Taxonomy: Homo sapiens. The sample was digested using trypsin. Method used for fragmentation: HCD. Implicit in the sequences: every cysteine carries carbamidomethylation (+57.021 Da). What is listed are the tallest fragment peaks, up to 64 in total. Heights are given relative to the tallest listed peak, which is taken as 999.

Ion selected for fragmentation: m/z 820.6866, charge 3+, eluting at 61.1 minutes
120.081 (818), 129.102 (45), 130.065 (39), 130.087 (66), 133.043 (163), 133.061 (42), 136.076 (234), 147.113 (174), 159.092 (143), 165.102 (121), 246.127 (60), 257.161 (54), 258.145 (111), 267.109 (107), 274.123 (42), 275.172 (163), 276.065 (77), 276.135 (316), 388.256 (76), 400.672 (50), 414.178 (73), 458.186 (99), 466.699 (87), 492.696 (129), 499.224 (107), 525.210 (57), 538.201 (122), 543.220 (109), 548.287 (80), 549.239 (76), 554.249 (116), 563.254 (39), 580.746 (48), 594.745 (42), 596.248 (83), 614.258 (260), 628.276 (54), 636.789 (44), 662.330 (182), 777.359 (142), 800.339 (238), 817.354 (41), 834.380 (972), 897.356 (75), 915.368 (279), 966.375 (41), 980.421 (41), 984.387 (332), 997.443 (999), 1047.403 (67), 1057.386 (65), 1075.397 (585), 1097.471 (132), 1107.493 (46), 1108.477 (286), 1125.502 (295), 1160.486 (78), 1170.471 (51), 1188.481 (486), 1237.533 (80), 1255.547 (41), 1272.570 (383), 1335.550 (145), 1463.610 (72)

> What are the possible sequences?
1. EHFEAWDCIFQYGDNCIQK (secure)

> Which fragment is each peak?
120.081	immonium F
129.102	y1-H2O
130.087	y1-NH3
133.043	immonium C(cam)
136.076	immonium Y
147.113	y1
159.092	immonium W
246.127	int CI-CO
257.161	y2-H2O
258.145	y2-NH3
267.109	b2
274.123	int CI
275.172	y2
276.065	int DC
276.135	int FQ
388.256	y3
400.672	b6++
414.178	b3
458.186	b7++
499.224	y8++
525.210	b4-H2O
538.201	b8++
543.220	b4
548.287	y4
554.249	y9-H2O++
563.254	y9++
594.745	b9++
596.248	b5-H2O
614.258	b5
628.276	y10-NH3++
636.789	y10++
662.330	y5
777.359	y6
800.339	b6
817.354	y7-NH3
834.380	y7
897.356	b7-H2O
915.368	b7
980.421	y8-NH3
997.443	y8
1047.403	a8
1057.386	b8-H2O
1075.397	b8
1097.471	y17++
1107.493	y9-H2O
1108.477	y9-NH3
1125.502	y9
1160.486	a9
1170.471	b9-H2O
1188.481	b9
1255.547	y10-NH3
1272.570	y10
1335.550	b10
1463.610	b11

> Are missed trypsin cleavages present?
None.

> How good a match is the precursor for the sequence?
Calculated m/z: 820.6843; error: +2.8 ppm.

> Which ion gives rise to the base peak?
m/z 997.443 is assigned as y8, that is, the last 8 residues (YGDNCIQK), charge 1+.

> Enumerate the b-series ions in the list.
b2, b3, b4, b5, b6, b7, b8, b9, b10 and b11.